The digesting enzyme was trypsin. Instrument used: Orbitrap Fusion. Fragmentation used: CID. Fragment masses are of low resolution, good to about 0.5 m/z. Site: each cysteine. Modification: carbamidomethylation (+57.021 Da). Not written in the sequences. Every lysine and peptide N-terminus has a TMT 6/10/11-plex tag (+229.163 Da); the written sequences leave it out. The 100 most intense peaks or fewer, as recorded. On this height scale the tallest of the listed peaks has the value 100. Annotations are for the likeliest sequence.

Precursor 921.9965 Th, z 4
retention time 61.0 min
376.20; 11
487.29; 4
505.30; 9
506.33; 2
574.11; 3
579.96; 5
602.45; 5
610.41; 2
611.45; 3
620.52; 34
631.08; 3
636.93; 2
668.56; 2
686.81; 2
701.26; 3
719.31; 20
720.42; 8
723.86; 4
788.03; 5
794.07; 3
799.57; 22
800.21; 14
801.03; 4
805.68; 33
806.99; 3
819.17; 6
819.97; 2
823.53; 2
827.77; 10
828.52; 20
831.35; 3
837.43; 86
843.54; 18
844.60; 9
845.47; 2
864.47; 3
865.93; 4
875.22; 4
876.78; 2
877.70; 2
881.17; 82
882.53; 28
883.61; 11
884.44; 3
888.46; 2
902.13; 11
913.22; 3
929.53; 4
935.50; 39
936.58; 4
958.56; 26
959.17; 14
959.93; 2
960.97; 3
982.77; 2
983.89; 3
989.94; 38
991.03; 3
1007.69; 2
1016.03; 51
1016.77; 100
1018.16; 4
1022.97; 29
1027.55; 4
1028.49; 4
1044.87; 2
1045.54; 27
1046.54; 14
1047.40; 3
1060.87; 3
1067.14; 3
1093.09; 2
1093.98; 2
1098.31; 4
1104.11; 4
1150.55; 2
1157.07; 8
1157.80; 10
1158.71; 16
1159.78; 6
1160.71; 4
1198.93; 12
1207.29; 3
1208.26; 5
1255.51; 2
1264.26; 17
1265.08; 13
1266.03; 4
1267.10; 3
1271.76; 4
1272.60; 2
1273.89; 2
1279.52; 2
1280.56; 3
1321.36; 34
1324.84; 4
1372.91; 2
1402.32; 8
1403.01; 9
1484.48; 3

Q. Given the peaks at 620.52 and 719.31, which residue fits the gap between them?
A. Gap 98.79: valine (V), residue mass 99.07.

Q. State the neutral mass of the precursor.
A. Take the m/z, subtract 1.00728, multiply what remains by 4, and you get 3683.957 Da.

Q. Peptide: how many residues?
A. 26 residues in total.

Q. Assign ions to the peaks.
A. 376.20 -> y1, 505.30 -> y2, 620.52 -> y3, 719.31 -> y4, 882.53 -> y5, 1045.54 -> y6, 1158.71 -> y7, 1271.76 -> y8, 902.13 -> b12++, 958.56 -> b13++, 1016.03 -> b14++, 1093.09 -> b16++, 1264.26 -> b19++, 1402.32 -> b21++, 602.45 -> y3-H2O, 864.47 -> y5-H2O, 1027.55 -> y6-H2O, 1198.93 -> b18-H2O++, 805.68 -> a3, 506.33 -> y2 M+1, 720.42 -> y4 M+1, 883.61 -> y5 M+1, 1046.54 -> y6 M+1, 1159.78 -> y7 M+1, 1272.60 -> y8 M+1

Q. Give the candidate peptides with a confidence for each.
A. KMDLTVNGEQLDLDPGQTLIYYVDEK
Reliability: 0.99

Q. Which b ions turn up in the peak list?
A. b12, b13, b14, b16, b19 and b21.

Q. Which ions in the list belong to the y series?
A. y1, y2, y3, y4, y5, y6, y7 and y8.

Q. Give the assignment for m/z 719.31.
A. Ion: y4. m/z: 719.31. Corresponds to the last 4 residues (VDEK), charge 1+.

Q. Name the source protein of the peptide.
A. Epithelial cell adhesion molecule (EPCAM, P16422), residues 230 to 255.